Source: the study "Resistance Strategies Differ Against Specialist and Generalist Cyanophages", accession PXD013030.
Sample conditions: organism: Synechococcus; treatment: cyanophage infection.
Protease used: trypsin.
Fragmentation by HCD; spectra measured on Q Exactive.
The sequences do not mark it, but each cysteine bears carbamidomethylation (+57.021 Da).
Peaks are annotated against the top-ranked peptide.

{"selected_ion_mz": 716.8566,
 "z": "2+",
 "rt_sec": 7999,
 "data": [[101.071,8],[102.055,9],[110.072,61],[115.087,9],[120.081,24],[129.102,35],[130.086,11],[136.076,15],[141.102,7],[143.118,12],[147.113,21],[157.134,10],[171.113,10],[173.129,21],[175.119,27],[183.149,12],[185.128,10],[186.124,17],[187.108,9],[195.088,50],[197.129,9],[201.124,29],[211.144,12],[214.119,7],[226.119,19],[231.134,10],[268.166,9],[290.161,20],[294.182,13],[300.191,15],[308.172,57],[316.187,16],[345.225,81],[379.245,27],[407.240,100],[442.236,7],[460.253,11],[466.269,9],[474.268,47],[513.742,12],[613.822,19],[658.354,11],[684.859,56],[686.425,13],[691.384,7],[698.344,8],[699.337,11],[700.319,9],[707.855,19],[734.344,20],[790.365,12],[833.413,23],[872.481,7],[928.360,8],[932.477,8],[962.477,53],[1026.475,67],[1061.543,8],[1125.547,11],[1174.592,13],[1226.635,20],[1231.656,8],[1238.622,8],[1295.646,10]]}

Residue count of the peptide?
It contains 13 residues.

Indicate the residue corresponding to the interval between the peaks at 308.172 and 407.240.
Observed 99.068, residue mass 99.068, matched to valine (V).

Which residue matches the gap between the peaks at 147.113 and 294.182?
The gap is 147.069, which matches phenylalanine (F), residue mass 147.068.

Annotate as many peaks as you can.
y1 147.113
y2 294.182
y9 1026.475
y9(2+) 513.742
y10 1125.547
y11 1238.622
y12 1295.646
b2 195.088
b3 308.172
b4 407.240
y1-H2O 129.102
y1-NH3 130.086
y9-CH4SO 962.477
y10-CH4SO 1061.543
y12-CH4SO 1231.656
b3-H2O 290.161
a4 379.245
p-CH4SO(2+) 684.859
p-H2O(2+) 707.855
imm. H 110.072
imm. F 120.081

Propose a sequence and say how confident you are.
HGLVPM(ox)LCGSAFK
Probability correct: 0.99
Also possible: nothing close

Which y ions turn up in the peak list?
y1, y2, y9, y10, y11 and y12.

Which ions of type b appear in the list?
b2, b3 and b4.